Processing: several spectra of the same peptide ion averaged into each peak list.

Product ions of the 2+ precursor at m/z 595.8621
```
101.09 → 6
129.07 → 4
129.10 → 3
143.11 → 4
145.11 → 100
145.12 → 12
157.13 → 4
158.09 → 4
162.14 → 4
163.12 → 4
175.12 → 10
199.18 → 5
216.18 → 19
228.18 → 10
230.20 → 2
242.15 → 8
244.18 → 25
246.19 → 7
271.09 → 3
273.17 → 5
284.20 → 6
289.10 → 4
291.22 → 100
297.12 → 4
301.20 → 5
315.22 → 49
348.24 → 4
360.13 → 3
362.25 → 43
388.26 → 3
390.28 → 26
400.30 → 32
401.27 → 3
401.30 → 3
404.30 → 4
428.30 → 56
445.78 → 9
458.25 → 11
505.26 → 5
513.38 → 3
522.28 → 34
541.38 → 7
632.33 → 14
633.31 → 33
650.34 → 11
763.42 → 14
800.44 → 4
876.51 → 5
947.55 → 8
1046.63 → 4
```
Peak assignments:
y(1): 291.22
y(2): 362.25
y(3): 522.28
y(4): 650.34
y(5): 763.42
y(6): 876.51
y(7): 947.55
b(1): 244.18
b(2): 315.22
b(3): 428.30
b(4): 541.38
y(4)-18: 632.33
y(4)-17: 633.31
a(1): 216.18
a(3): 400.30
a(4): 513.38
internal IQ: 242.15
internal QC(+57.02): 289.10
internal QC(+57.02)A: 360.13
whole tag: 145.11
a(3) M+1: 401.30
Sequences that fit: {"(+144.10)-VALIQC(+57.02)AK(+144.10)": "confident"}
PTMs: an iTRAQ 4-plex tag on the N-terminus, carbamidomethylation on C6 and an iTRAQ 4-plex tag on K8; Formula: C47[13C]6H95N13[15N]2O13S; Calculated monoisotopic mass: 1189.7096 Da; Protein: Protein HIGH CHLOROPHYLL FLUORESCENCE PHENOTYPE 244, chloroplastic (HCF244, O65502); Position in protein: 169-176; Stretches of unproven order: none

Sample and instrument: The sample material stems from Arabidopsis thaliana. How were the ions fragmented? By HCD.